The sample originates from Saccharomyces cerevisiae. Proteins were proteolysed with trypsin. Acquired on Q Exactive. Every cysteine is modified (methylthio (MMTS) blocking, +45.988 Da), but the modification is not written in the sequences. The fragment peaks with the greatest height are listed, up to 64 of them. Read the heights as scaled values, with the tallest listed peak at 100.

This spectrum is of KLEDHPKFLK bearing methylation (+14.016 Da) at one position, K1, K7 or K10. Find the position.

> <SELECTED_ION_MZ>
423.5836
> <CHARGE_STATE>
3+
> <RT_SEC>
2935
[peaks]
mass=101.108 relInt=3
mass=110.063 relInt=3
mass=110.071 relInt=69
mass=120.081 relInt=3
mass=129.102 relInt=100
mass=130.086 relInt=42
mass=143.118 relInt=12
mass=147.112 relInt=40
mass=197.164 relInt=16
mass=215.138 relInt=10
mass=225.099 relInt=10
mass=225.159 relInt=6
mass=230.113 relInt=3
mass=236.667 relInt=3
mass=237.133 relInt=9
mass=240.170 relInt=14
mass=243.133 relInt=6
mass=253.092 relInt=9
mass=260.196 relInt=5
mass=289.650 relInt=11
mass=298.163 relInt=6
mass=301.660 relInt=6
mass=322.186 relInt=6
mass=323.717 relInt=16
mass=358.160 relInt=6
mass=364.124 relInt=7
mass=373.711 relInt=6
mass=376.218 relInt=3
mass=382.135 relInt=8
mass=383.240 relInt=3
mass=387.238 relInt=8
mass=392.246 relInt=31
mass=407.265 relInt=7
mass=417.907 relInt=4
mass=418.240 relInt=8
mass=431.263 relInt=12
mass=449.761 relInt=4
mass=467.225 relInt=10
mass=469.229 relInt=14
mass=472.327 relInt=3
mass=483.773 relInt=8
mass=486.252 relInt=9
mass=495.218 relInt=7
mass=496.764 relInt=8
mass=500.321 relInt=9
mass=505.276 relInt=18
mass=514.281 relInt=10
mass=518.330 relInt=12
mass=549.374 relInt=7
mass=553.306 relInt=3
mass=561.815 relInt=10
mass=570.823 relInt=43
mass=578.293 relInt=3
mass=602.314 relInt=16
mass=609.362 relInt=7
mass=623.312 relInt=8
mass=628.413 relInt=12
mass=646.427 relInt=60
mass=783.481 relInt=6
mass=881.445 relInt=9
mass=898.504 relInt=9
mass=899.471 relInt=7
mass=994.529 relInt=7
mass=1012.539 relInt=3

Site = K7; peptide = KLEDHPK(me)FLK. Ion(s) y1 at 147.112, y2 at 260.196 and y3 at 407.265: match for K7, no match for K10. Evidence: y6^2 at 392.246, y9^2 at 570.823 and y5 at 646.427. Fits K7. Does not fit K1.

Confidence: very likely, 90%
Peaks accounted for: y1 +K (147.112); y2 +L (260.196); y3 +F (407.265); y4 +K(me) (549.374); y5 +P (646.427); y5^2 (323.717); y6 +H (783.481); y6^2 (392.246); y7 +D (898.504); y7^2 (449.761); y8^2 +E (514.281); y9^2 +L (570.823); b4 (486.252); b5 +H (623.312); b8^2 +PK(me)F (505.276); b9^2 +L (561.815); y1-H2O (129.102); y1-NH3 (130.086); b2-NH3 (225.159); b4-NH3 (469.229); b8-NH3^2 (496.764); b9-NH3^2 (553.306); a1 (101.108); prec-NH3^3 (417.907); int. LE-CO (215.138); int. DH-CO (225.099); int. PK(me) (240.170); int. LE (243.133); int. DH (253.092); int. LED (358.160); int. EDH-H2O (364.124); int. EDH (382.135); int. PK(me)F (387.238); int. LEDH (495.218); int. PK(me)FL (500.321); imm. H (110.071); imm. F (120.081)